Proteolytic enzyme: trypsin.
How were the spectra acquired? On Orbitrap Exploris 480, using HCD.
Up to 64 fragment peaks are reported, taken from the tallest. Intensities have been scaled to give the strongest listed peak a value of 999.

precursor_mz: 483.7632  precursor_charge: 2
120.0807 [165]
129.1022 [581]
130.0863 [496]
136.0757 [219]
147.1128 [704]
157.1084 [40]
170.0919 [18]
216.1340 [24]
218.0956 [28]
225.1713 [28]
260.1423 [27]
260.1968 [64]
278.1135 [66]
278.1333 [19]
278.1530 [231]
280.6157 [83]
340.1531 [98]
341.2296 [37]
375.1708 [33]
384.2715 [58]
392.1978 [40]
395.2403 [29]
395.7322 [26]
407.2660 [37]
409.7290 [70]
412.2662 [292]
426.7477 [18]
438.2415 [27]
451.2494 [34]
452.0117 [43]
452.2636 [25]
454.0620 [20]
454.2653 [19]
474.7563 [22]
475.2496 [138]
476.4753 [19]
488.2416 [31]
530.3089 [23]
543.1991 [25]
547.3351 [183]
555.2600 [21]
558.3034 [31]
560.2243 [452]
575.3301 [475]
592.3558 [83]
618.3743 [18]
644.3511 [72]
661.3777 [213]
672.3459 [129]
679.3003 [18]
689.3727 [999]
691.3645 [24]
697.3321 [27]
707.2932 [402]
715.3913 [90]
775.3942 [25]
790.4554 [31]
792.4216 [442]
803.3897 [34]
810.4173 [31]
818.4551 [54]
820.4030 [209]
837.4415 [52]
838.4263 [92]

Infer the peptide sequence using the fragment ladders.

Precursor: m/z 483.7632; charge: 2+; neutral mass: 965.512 Da.

y series (read from the C-terminus; start 19.018, water plus a proton):
y1 147.1128: +128.0950 = K
y2 278.1530: +131.0402 = M
y3 392.1978: +114.0448 = N
y4 555.2600: +163.0622 = Y
y6 697.3321: +142.0721 = maybe A + A
y7 810.4173: +113.0852 = L/I
Last y ion to MH+: 156.10 = R

Here is the b series, read from the N-terminus and starting from a proton (1.007):
b 341.2296: +340.2223 = residues not identified by this step
b 412.2662: +71.0366 = A
b 575.3301: +163.0639 = Y
b 689.3727: +114.0426 = N
The whole peptide (MH+ - H2O) lies 259.14 above the last b ion, matching a gap (could be K + M, in either order)

Given the precursor mass, the b ion at 341.2296 and the y ion at 697.3321 break bonds that are 71.04 apart: A

Calculated mass 965.512 Da; matched peptide RLAAYNMK. Telling L from I takes more than these masses.

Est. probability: 99%
Matched peaks:
- 689.3727: b6
- 147.1128: y1
- 129.1022: y1-H2O
- 130.0863: y1-NH3
- 575.3301: b5
- 412.2662: b4
- 278.1530: y2
- 136.0757: Y immonium
- 661.3777: a6
- 547.3351: a5
- 475.2496: precursor-NH3++
- 672.3459: b6-NH3
- 278.1135: internal YN
- 384.2715: a4
- 392.1978: y3
- 341.2296: b3
- 803.3897: b7-NH3
- 375.1708: y3-NH3
- 810.4173: y7
- 558.3034: b5-NH3
- 395.2403: b4-NH3
- 260.1423: y2-H2O
- 697.3321: y6
- 474.7563: precursor-H2O++
- 555.2600: y4
- 278.1333: y4++